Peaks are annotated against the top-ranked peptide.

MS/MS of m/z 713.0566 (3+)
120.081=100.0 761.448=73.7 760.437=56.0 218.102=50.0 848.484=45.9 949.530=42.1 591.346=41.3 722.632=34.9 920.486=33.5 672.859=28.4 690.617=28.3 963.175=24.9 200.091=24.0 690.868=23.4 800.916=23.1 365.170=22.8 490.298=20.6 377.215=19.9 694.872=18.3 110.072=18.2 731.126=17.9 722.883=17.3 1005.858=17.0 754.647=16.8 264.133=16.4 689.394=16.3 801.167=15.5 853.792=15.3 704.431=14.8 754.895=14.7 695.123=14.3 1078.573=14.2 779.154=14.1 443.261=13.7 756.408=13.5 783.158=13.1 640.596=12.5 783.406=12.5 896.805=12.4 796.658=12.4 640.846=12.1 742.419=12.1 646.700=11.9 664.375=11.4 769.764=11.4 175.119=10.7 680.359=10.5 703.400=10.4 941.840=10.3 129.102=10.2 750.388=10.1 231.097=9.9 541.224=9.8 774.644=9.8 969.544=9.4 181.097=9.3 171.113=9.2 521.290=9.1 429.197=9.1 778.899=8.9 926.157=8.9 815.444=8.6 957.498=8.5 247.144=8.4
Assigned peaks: 175.119 -> y1 +R | 377.215 -> y3 +TT | 490.298 -> y4 +L | 591.346 -> y5 +T | 704.431 -> y6 +L | 761.448 -> y7 +G | 848.484 -> y8 +S | 949.530 -> y9 +T | 1078.573 -> y10 +E | 443.261 -> b3 +K[GG]TV | 689.394 -> b5 +FV | 760.437 -> b6 +A | 680.359 -> y13-H2O²⁺ | 742.419 -> b6-H2O | 521.290 -> b9-H2O²⁺ | 171.113 -> internal VA | 231.097 -> internal TE | 247.144 -> internal VF | 429.197 -> internal PTTE | 120.081 -> Imm-F
Top hit: K[GG]TVFVAPTTETSGLTLTTR (confidence 99%)
Calculated monoisotopic mass: 2136.1426 Da | Precursor error: +2.5 ppm | Share of listed intensity explained: 43% | Backbone bonds with an ion: 12 of 18 | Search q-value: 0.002 | Protein: 60S ribosomal protein L28 (A0A0F7SGH5) | Specificity: one end was not made by the enzyme | Residues the ladder does not order: K1-V3, F4-V5, P7-T9

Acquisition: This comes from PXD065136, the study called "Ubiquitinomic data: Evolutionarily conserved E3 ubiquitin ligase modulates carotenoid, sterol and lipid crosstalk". The sample is from Phaffia rhodozyma. The sample: strain: CBS 6938; genotype: wild type; material: cells; time: 12 h culture; extract: K-ε-GG ubiquitin remnant peptide enrichment. The proteins had been digested by trypsin. Data were collected with HCD fragmentation on Q Exactive HF-X.